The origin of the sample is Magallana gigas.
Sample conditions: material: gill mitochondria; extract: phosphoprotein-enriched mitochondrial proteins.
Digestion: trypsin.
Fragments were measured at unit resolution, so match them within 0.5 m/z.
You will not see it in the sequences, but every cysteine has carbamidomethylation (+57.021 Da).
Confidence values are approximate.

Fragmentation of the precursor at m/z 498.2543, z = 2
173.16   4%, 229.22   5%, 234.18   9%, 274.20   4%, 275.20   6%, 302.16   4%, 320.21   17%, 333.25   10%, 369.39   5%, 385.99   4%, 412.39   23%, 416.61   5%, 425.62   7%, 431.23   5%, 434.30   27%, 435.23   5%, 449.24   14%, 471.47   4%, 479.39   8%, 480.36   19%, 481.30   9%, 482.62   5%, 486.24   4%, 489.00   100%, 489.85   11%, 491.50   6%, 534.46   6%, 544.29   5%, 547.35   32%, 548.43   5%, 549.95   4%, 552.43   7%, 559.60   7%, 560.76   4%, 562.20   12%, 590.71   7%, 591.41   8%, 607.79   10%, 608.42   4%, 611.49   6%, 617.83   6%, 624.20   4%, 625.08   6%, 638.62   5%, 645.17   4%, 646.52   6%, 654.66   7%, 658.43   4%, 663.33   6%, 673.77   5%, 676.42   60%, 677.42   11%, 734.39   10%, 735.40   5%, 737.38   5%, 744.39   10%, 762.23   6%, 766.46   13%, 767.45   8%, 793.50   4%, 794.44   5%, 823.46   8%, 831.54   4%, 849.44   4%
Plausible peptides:
- DGFELTVSK [high]
PTMs: none | Intensity explained: 60% | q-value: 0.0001 | Neutral mass: 994.494 Da | Residues the ladder does not order: D1-G2
Assigned peaks:
* 173.16 = b2
* 234.18 = y2
* 302.16 = b3-H2O
* 320.21 = b3
* 333.25 = y3
* 412.39 = y7 2+
* 431.23 = b4-H2O
* 434.30 = y4
* 435.23 = y4 iso1
* 449.24 = b4
* 489.00 = precursor-H2O 2+
* 544.29 = b5-H2O
* 547.35 = y5
* 548.43 = y5 iso1
* 562.20 = b5
* 658.43 = y6-H2O
* 663.33 = b6
* 676.42 = y6
* 677.42 = y6 iso1
* 734.39 = a7
* 744.39 = b7-H2O
* 823.46 = y7
* 849.44 = b8